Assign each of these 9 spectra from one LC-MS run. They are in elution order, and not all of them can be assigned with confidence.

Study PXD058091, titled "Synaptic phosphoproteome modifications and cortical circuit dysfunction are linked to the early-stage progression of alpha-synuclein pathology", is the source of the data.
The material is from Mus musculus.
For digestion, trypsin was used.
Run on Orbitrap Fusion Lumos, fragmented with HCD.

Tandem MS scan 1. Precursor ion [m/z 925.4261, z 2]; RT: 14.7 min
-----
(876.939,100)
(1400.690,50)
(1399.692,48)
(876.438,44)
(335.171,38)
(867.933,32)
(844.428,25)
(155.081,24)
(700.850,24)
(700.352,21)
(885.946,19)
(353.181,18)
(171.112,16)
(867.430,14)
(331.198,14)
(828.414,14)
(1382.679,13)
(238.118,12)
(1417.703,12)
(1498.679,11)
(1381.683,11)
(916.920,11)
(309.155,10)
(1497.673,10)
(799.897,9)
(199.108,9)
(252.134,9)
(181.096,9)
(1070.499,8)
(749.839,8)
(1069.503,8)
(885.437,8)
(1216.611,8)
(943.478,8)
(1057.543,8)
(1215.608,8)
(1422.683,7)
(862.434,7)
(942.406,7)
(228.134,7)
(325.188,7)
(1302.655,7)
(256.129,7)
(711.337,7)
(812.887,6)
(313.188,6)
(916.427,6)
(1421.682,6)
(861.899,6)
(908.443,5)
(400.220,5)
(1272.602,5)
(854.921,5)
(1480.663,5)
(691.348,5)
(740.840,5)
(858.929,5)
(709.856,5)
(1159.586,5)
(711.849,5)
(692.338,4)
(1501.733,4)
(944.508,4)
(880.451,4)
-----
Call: PGPTPSGTNVGSSGRS[Phospho]PSK [0.85]; or PGPTPSGTNVGSS[Phospho]GRSPSK [0.05]
Mass error: +0.5 ppm
Annotation, assuming the first: y15-98 13C = 1400.690, y15-98 = 1399.692, precursor-98^2+ = 876.438, b4-18 = 335.171, y9-98 = 844.428, b2 = 155.081, y15-98^2+ 13C = 700.850, y15-98^2+ = 700.352, b4 = 353.181, y3 = 331.198, GPT-18 internal = 238.118, y15 13C = 1498.679, precursor-17^2+ = 916.920, y15 = 1497.673, b3 = 252.134, y13-98 13C = 1216.611, y11-98 = 1057.543, y13-98 = 1215.608, b16-98 13C = 1422.683, y9 = 942.406, a4 = 325.188, y14-98 = 1302.655, GPT internal = 256.129, b16-98^2+ = 711.337, y3-18 = 313.188, precursor-18^2+ = 916.427, b16-98 = 1421.682, b10 = 908.443, y4-98 = 400.220, a10 = 880.451

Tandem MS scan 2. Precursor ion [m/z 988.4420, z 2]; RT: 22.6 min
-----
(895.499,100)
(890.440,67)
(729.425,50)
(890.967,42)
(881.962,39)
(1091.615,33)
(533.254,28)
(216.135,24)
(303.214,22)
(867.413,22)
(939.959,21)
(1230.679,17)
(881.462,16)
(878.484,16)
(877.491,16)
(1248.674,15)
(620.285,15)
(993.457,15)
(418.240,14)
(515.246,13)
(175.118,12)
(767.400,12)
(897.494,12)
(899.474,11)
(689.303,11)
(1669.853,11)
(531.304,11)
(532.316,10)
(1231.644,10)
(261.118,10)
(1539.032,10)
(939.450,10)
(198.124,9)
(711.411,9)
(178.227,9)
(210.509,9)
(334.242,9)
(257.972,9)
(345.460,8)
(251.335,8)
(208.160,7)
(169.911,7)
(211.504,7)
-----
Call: TSSKESS[Phospho]PVPS[Phospho]PTLDRK [0.85]; or TSSKES[Phospho]SPVPS[Phospho]PTLDRK [0.05]
Mass error: -0.3 ppm
Annotation, assuming the first: y8-98 = 895.499, y6 = 729.425, y10-98 = 1091.615, b5 = 533.254, y2 = 303.214, precursor-98^2+ 13C = 939.959, b6 = 620.285, y8 = 993.457, y3 = 418.240, b5-18 = 515.246, b7-98 = 689.303, precursor-98^2+ = 939.450, y6-18 = 711.411

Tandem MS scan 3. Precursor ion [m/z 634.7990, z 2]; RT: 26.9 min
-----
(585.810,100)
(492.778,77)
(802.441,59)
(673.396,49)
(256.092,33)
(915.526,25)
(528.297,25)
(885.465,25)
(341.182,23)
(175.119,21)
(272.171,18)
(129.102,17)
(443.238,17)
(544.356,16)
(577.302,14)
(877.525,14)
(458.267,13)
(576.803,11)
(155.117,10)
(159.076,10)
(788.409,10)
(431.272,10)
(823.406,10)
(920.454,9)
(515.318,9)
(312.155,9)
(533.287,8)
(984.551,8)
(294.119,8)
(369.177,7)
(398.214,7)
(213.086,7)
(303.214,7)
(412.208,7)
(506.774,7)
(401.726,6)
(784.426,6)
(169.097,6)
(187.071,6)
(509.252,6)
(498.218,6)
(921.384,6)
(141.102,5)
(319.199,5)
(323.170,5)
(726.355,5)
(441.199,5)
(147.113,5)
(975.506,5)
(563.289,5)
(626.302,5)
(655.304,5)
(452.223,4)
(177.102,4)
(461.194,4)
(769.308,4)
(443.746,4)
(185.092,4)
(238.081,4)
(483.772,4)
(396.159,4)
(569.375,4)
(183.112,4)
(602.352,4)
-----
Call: DAS[Phospho]LEELQKR [0.99]
Mass error: +2.0 ppm
Annotation: precursor-98^2+ = 585.810, y8-98^2+ = 492.778, y6 = 802.441, y5 = 673.396, b3-98 = 256.092, y7 = 915.526, y9-98^2+ = 528.297, y1 = 175.119, y4 = 544.356, y7^2+ = 458.267, a2 = 159.076, y3 = 431.272, y8-98 = 984.551, b4-98 = 369.177, y2 = 303.214, y6^2+ = 401.726, y6-18 = 784.426, b2 = 187.071, b5-98 = 498.218

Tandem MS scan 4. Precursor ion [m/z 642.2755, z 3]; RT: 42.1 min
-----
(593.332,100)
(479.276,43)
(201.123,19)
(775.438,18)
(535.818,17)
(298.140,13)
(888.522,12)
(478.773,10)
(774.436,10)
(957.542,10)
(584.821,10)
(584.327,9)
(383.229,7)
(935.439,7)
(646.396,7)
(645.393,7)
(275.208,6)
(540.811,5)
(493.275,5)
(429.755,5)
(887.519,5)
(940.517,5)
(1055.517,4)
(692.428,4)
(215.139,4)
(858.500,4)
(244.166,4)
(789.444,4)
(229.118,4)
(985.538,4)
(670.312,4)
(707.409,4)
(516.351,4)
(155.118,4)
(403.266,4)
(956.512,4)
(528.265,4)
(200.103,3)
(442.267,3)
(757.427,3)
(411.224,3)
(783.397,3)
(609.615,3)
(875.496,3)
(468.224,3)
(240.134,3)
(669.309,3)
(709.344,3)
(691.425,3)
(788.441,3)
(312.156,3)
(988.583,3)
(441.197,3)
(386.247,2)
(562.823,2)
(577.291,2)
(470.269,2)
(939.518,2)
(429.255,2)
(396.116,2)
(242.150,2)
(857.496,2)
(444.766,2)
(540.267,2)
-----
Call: S[Phospho]RSVDKS[Phospho]DEELQFPK [0.35]; or S[Phospho]RS[Phospho]VDKSDEELQFPK [0.15]; or SRS[Phospho]VDKS[Phospho]DEELQFPK [0.05]
Annotation, assuming the first: y2 = 244.166, precursor-98^3+ = 609.615

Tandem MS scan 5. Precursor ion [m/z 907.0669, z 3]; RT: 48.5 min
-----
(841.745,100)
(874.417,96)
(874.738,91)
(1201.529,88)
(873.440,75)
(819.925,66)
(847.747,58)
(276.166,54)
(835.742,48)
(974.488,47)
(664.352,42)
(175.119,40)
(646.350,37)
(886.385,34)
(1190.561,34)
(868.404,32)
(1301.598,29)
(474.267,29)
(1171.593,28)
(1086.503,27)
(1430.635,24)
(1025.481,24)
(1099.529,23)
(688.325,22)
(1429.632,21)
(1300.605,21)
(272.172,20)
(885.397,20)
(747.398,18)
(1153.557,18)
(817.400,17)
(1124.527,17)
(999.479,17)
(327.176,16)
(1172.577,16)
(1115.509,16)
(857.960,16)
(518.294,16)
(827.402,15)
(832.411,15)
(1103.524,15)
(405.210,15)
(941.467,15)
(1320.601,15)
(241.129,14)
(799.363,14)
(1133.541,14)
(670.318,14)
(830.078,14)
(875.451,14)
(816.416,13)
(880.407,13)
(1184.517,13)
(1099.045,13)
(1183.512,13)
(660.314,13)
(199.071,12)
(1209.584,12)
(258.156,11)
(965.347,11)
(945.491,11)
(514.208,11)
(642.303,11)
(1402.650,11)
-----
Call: TRS[Phospho]WESSS[Phospho]PVDRPELEAASPTTR [0.70]; or TRS[Phospho]WES[Phospho]SSPVDRPELEAASPTTR [0.10]; or TRS[Phospho]WESS[Phospho]SPVDRPELEAASPTTR [0.10]; or TRSWES[Phospho]SS[Phospho]PVDRPELEAASPTTR [0.05]
Annotation, assuming the first: y15^2+ = 819.925, y2 = 276.166, y12^2+ = 664.352, y1 = 175.119, y4 = 474.267, y11 = 1171.593, b3-98 = 327.176, y8 = 832.411, y18-98^2+ = 941.467, b2-17 = 241.129, b2 = 258.156, y9 = 945.491, b5-98 = 642.303

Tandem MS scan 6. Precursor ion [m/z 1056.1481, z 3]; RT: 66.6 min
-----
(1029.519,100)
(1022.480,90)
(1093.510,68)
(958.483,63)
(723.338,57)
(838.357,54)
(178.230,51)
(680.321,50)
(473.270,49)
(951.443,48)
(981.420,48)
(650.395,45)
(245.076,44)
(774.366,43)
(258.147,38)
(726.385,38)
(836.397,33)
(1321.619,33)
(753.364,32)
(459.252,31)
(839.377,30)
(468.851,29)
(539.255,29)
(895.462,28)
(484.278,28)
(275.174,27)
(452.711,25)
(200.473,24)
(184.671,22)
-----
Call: KKSEPSS[Phospho]PDHGSSAIEQDLAALDAEM[Oxidation]TQK [0.60]; or KKSEPSSPDHGSS[Phospho]AIEQDLAALDAEM[Oxidation]TQK [0.10]; or KKSEPS[Phospho]SPDHGSSAIEQDLAALDAEM[Oxidation]TQK [0.10]; or KKSEPSSPDHGS[Phospho]SAIEQDLAALDAEM[Oxidation]TQK [0.10]
Annotation, assuming the first: y10-64 = 1029.519, y9 = 1022.480, y10 = 1093.510, y9-64 = 958.483, y6 = 723.338, y7 = 838.357, b4 = 473.270, y8 = 951.443, y2-17 = 258.147, b7-98 = 726.385, y12 = 1321.619, y4-64 = 459.252, y2 = 275.174

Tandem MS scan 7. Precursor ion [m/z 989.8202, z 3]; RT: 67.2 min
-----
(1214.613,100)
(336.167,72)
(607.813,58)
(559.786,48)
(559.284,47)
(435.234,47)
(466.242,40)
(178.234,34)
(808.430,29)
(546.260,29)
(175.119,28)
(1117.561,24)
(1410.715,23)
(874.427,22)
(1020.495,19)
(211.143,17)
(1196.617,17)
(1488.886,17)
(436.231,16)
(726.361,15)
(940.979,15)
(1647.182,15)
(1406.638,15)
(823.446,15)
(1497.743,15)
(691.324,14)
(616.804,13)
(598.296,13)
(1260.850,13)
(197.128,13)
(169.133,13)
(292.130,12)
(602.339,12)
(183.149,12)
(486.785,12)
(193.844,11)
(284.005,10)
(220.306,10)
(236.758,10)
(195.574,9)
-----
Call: LPPASTPTSPSSPGLS[Phospho]PVPPPDKVDGFSR [0.35]; or LPPASTPTSPSS[Phospho]PGLSPVPPPDKVDGFSR [0.20]; or LPPASTPTS[Phospho]PSSPGLSPVPPPDKVDGFSR [0.15]; or LPPAST[Phospho]PTSPSSPGLSPVPPPDKVDGFSR [0.10]
Annotation, assuming the first: y11 = 1214.613, y11^2+ = 607.813, y10^2+ 13C = 559.786, y10^2+ = 559.284, y4 = 466.242, y7 = 808.430, y1 = 175.119, y10 = 1117.561, y16^2+ = 874.427, b2 = 211.143, PV internal = 197.128, PV-28 internal = 169.133, GFS internal = 292.130, a2 = 183.149

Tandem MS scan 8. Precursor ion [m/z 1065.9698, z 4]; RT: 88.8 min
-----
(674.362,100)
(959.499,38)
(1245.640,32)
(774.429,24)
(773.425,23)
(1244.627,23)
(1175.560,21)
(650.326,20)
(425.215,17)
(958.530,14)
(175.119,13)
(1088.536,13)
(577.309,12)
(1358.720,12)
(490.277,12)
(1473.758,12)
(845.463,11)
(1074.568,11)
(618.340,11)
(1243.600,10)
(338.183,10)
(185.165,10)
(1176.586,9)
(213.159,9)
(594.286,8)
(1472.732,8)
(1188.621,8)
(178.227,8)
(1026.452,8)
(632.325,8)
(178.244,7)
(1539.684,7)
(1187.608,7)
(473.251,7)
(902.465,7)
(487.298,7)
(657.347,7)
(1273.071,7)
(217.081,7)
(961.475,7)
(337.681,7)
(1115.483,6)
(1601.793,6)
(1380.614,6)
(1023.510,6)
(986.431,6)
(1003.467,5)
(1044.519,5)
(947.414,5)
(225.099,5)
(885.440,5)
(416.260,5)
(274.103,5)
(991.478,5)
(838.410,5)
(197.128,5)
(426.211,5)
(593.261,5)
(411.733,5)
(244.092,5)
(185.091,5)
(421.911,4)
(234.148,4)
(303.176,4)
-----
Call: LSHSPQPPNLGDPVEHLS[Phospho]ETSGDS[Phospho]LEAMSEGEVPSPFAR [0.20]; or LSHSPQPPNLGDPVEHLS[Phospho]ETS[Phospho]GDSLEAMSEGEVPSPFAR [0.20]; or LSHSPQPPNLGDPVEHLSETS[Phospho]GDS[Phospho]LEAMSEGEVPSPFAR [0.15]; or LSHSPQPPNLGDPVEHLS[Phospho]ET[Phospho]SGDSLEAMSEGEVPSPFAR [0.10]
Annotation, assuming the first: y6 = 674.362, y9 = 959.499, y7 = 773.425, y11 = 1175.560, b6 = 650.326, b4 = 425.215, y1 = 175.119, y10 = 1088.536, y5 = 577.309, y4 = 490.277, b12 = 1243.600, b3 = 338.183, PPNLGD internal = 594.286, y4-17 = 473.251, y8 = 902.465, SE internal = 217.081, y6^2+ = 337.681, SH internal = 225.099, y8-17 = 885.440, SEG internal = 274.103, PV internal = 197.128, SP internal = 185.091

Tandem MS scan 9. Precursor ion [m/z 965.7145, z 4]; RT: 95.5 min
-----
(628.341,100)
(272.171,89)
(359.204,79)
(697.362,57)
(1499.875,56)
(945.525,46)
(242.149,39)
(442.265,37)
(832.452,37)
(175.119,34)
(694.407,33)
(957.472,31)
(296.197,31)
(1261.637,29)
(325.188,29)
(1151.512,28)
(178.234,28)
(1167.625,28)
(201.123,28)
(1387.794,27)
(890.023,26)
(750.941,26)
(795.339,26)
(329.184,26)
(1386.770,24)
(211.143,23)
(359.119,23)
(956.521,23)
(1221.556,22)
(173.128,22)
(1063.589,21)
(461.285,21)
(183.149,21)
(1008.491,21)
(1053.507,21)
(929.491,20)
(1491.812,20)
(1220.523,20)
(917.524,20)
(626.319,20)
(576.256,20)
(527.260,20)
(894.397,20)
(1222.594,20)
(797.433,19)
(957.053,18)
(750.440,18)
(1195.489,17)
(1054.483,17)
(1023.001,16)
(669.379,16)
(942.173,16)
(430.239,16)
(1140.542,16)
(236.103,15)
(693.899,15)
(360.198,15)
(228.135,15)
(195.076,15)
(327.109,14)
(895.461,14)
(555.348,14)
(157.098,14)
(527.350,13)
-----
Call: LSLQLPILHHAYLPSIGGVDASC[Carbamidomethyl]VS[Phospho]PC[Carbamidomethyl]VS[Phospho]PTASPR [0.30]; or LSLQLPILHHAYLPSIGGVDAS[Phospho]C[Carbamidomethyl]VSPC[Carbamidomethyl]VS[Phospho]PTASPR [0.30]; or LSLQLPILHHAYLPS[Phospho]IGGVDASC[Carbamidomethyl]VSPC[Carbamidomethyl]VS[Phospho]PTASPR [0.25]
Annotation, assuming the first: y6 = 628.341, y2 = 272.171, y3 = 359.204, y7-98 = 697.362, b13 = 1499.875, LQ internal = 242.149, b4 = 442.265, y1 = 175.119, b3-18 = 296.197, b2 = 201.123, b16-18^2+ = 890.023, b13^2+ 13C = 750.941, y7 = 795.339, SLQ internal = 329.184, b12 = 1386.770, LP internal = 211.143, a2 = 173.128, PILH internal = 461.285, LP-28 internal = 183.149, y10-98 = 1053.507, y11-98 = 1220.523, y10^2+ = 576.256, y10-98^2+ = 527.260, y8 = 894.397, b13^2+ = 750.440, PILHHA internal = 669.379, y4 = 430.239, b12^2+ = 693.899, IGG internal = 228.135, b5 = 555.348, GV internal = 157.098, a5 = 527.350